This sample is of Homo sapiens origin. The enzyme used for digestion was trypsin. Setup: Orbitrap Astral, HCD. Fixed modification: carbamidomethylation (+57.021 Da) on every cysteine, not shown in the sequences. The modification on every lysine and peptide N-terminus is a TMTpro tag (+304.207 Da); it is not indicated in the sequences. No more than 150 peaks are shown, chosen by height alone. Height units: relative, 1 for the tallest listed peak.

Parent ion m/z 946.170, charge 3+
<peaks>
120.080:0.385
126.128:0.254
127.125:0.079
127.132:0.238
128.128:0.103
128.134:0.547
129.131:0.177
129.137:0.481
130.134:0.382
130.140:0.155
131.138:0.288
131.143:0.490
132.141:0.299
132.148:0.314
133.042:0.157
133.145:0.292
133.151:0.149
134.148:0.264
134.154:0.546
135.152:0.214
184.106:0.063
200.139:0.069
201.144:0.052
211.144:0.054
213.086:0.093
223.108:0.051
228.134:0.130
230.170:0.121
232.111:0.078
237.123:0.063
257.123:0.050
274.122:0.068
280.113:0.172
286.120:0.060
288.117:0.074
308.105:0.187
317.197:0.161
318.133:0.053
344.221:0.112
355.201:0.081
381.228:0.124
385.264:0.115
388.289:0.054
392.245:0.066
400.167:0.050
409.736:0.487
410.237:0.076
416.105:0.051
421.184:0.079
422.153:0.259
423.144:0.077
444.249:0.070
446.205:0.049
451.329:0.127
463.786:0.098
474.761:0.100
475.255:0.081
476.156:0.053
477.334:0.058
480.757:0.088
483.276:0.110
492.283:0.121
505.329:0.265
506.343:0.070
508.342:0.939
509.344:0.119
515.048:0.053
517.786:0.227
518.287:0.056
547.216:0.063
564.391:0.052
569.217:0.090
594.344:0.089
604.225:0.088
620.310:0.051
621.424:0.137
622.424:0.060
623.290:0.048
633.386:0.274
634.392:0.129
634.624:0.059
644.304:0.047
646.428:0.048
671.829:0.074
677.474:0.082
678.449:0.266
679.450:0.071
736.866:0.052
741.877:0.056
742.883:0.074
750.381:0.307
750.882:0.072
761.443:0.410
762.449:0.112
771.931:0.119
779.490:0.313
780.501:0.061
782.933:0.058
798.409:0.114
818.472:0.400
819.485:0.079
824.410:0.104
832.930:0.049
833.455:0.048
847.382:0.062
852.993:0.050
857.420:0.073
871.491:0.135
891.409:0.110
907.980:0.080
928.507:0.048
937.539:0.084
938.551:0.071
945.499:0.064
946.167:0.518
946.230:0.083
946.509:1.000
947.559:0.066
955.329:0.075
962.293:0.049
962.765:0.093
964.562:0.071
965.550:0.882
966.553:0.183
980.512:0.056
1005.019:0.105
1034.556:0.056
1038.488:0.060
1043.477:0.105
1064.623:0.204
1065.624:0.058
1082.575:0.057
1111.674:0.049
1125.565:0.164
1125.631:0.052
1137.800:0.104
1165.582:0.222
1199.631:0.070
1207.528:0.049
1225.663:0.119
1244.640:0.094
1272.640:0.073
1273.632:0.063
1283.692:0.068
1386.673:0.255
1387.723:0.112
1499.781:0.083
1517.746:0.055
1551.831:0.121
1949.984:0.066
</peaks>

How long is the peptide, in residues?
Residues: 20.

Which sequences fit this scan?
SIQQGFCFNILCVGETGIGK (confidence 99%)

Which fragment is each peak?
{"120.080": "immonium F", "126.128": "reporter ion", "127.125": "reporter ion", "127.132": "reporter ion", "128.128": "reporter ion", "128.134": "reporter ion", "129.131": "reporter ion", "129.137": "reporter ion", "130.134": "reporter ion", "130.140": "reporter ion", "131.138": "reporter ion", "131.143": "reporter ion", "132.141": "reporter ion", "132.148": "reporter ion", "133.042": "immonium C(cam)", "133.145": "reporter ion", "133.151": "reporter ion", "134.148": "reporter ion", "134.154": "reporter ion", "135.152": "reporter ion", "200.139": "int. NI-CO", "228.134": "int. NI", "257.123": "int. QQ", "274.122": "int. LC", "280.113": "int. FC-CO", "288.117": "int. GET", "308.105": "int. FC", "392.245": "b1", "451.329": "y1", "474.761": "y7-NH3++", "477.334": "a2", "483.276": "y7++", "505.329": "b2", "508.342": "y2", "509.344": "y2 iso1", "569.217": "int. FCFN", "621.424": "y3", "622.424": "y3 iso1", "633.386": "b3", "634.392": "b3 iso1", "678.449": "y4", "679.450": "y4 iso1", "761.443": "b4", "762.449": "b4 iso1", "779.490": "y5", "782.933": "y12++", "818.472": "b5", "937.539": "a6", "946.167": "prec+++", "946.509": "prec+++ iso1", "965.550": "b6", "966.553": "b6 iso1", "1064.623": "y8", "1065.624": "y8 iso1", "1125.565": "b7", "1244.640": "a8", "1272.640": "b8", "1386.673": "b9", "1499.781": "b10"}

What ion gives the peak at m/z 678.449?
The signal at m/z 678.449 is annotated y4: the last 4 residues (GIGK), charge 1+.

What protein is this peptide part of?
Septin-10 (SEPTIN10, Q9P0V9), residues 60 to 79.

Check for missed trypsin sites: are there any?
The peptide contains none.